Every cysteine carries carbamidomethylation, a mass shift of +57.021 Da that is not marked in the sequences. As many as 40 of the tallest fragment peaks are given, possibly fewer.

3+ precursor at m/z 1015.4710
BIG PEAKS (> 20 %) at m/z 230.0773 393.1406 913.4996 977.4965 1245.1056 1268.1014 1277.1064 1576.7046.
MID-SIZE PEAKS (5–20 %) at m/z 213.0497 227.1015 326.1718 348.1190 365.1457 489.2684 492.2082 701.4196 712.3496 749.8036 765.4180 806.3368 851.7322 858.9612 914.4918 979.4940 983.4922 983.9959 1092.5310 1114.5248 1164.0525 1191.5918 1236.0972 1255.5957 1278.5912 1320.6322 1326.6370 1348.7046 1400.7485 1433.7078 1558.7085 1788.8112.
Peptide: DNYVPEVSALDQEIIEVDPDTKEM(ox)LK + a calcium ion in place of two protons (+37.947 Da) (site open)
Assignment confidence: 0.40
Runners-up: none
Observed mass: 3043.391 Da
Fragment matches:
765.4180: y(6)
977.4965: y(8)
1092.5310: y(9)
1191.5918: y(10)
1320.6322: y(11)
1433.7078: y(12)
1114.5248: y(19)++
1164.0525: y(20)++
1277.1064: y(22)++
1326.6370: y(23)++
230.0773: b(2)
393.1406: b(3)
492.2082: b(4)
701.4196: y(6)-CH4SO
913.4996: y(8)-CH4SO
1245.1056: y(22)-CH4SO++
1268.1014: y(22)-H2O++
213.0497: b(2)-NH3
365.1457: a(3)
227.1015: internal PE
326.1718: internal VPE

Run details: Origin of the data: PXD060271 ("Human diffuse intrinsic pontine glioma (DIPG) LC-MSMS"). Source organism: Homo sapiens. The protease used was trypsin. The instrument was Q Exactive HF, and the fragmentation method was HCD.